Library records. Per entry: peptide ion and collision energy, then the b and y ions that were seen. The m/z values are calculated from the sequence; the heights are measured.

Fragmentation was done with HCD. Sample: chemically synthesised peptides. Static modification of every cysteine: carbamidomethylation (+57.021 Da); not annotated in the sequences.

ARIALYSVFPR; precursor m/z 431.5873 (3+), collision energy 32
[175.119,28] = y1
[210.124,3] = y3^2+
[228.146,6] = b2
[272.172,45] = y2
[341.230,7] = b3
[388.227,2] = b7^2+
[412.267,47] = b4
[419.240,91] = y3
[518.309,47] = y4
[525.351,100] = b5
[533.308,1] = y9^2+
[605.341,86] = y5
[688.414,25] = b6
[768.404,13] = y6
[775.446,19] = b7
[874.515,3] = b8

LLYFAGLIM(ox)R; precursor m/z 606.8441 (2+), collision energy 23
[175.119,4] = y1
[227.175,62] = b2
[322.154,6] = y2
[390.239,33] = b3
[412.228,2] = y7^2+
[435.238,12] = y3
[493.760,62] = y8^2+
[537.307,11] = b4
[548.323,8] = y4
[550.302,8] = y9^2+
[605.344,73] = y5
[608.344,20] = b5
[665.366,5] = b6
[676.381,65] = y6
[778.450,6] = b7
[823.449,70] = y7
[891.534,3] = b8
[986.513,100] = y8
[1038.569,2] = b9
[1099.597,5] = y9

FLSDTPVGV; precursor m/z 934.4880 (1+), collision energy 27
[261.160,5] = b2
[274.176,2] = y3
[348.192,2] = b3
[371.229,100] = y4
[463.219,4] = b4
[472.277,11] = y5
[564.266,18] = b5
[661.319,5] = b6
[674.336,3] = y7
[760.388,10] = b7
[817.409,5] = b8

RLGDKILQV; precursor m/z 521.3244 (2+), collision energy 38
[118.086,6] = y1
[246.145,13] = y2
[270.192,3] = b2
[285.672,2] = b5^2+
[327.214,4] = b3
[342.214,20] = b6^2+
[359.229,2] = y3
[398.756,13] = b7^2+
[442.241,100] = b4
[462.785,3] = b8^2+
[570.336,75] = b5
[683.420,50] = b6
[796.504,27] = b7
[924.562,2] = b8